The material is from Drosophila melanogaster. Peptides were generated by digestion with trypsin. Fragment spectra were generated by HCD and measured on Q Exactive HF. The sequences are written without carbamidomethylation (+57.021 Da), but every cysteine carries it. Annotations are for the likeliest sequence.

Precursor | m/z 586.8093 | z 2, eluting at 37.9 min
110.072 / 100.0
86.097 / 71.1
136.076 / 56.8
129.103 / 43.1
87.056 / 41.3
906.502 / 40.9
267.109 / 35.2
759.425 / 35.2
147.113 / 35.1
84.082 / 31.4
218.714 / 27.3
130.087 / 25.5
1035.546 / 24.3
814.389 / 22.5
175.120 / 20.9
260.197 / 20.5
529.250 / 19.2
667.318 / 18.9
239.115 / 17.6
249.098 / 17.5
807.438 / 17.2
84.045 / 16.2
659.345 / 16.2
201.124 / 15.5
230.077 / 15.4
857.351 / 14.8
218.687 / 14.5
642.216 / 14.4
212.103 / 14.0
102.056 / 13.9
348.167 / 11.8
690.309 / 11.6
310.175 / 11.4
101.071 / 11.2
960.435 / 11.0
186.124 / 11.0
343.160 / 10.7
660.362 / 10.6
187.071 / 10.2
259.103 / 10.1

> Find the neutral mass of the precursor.
The value is 1171.604 Da, the product of (m/z − 1.00728) and 2.

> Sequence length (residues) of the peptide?
Residues: 10.

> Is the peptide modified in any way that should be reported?
No, none to report.

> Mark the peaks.
84.045 = imm. E-H2O | 102.056 = imm. E | 110.072 = imm. H | 175.120 = y1 | 239.115 = a2 | 249.098 = b2-H2O | 267.109 = b2 | 348.167 = b3-H2O | 660.362 = y6 | 807.438 = y7 | 906.502 = y8 | 1035.546 = y9

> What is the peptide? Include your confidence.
{"HEVFVEGTVR": "almost certain, 99%"}